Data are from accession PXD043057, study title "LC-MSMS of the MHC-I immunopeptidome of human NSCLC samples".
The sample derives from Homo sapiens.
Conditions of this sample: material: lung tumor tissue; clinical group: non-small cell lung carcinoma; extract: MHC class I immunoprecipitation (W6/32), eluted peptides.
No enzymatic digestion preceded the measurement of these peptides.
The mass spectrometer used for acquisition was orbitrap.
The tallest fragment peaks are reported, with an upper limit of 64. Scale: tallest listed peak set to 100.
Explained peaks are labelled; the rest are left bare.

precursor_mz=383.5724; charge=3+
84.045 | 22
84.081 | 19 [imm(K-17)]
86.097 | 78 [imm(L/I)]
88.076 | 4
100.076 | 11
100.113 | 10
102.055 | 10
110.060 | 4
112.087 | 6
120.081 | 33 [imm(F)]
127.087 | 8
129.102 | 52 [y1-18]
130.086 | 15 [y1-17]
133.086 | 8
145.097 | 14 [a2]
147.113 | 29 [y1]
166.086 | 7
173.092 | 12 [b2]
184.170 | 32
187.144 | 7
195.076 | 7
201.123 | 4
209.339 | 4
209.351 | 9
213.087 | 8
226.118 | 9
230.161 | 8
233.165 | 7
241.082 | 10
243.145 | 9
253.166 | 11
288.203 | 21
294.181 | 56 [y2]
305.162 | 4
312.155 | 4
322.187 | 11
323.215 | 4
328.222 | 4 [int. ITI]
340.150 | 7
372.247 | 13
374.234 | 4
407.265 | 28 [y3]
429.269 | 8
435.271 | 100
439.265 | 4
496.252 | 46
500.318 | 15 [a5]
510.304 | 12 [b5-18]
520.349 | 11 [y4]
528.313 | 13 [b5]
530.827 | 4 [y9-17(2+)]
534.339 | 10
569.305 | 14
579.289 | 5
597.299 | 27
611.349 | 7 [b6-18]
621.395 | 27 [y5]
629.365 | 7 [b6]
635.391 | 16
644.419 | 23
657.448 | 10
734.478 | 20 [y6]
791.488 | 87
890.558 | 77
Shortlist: {"ATNKITIIFK": "99%"}
Modified residues: none; Chemical formula: C54H93N13O14; Mass error: -1.0 ppm; Explained intensity: 39%; Backbone bonds with an ion: 7 of 9; Protein match: Repulsive guidance molecule B (RGMB, Q6NW40); Protein positions: 212-221; Species: Homo sapiens; Observed mass: 1147.695 Da; Order taken from the database: A1-T2, N3-K4